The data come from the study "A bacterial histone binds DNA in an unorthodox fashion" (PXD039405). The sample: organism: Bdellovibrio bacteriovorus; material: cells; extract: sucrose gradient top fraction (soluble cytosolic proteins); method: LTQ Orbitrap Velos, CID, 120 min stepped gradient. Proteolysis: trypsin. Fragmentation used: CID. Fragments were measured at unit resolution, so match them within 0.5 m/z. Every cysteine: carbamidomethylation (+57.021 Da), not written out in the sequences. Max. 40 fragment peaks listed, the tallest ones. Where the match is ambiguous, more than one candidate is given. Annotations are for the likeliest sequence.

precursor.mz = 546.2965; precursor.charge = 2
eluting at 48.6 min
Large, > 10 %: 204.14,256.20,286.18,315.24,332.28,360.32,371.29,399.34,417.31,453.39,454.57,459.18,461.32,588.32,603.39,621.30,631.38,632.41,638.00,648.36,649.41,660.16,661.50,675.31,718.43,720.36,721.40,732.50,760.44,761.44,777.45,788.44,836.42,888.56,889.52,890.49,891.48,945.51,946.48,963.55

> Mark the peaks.
y2 +GK (204.14); y3 +Q (332.28); y4 +E (461.32); y6 +LF (721.40); y7 +D (836.42); b2 +VR (256.20); b3 +D (371.29); b5 +LF (631.38); b6 +E (760.44); b7 +Q (888.56); b8 +G (945.51); y3-17 (315.24); a5 (603.39); b5 M+1 (632.41); b6 M+1 (761.44); b7 M+1 (889.52); b8 M+1 (946.48)

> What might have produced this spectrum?
VRDLFEQGK
Match probability: 99%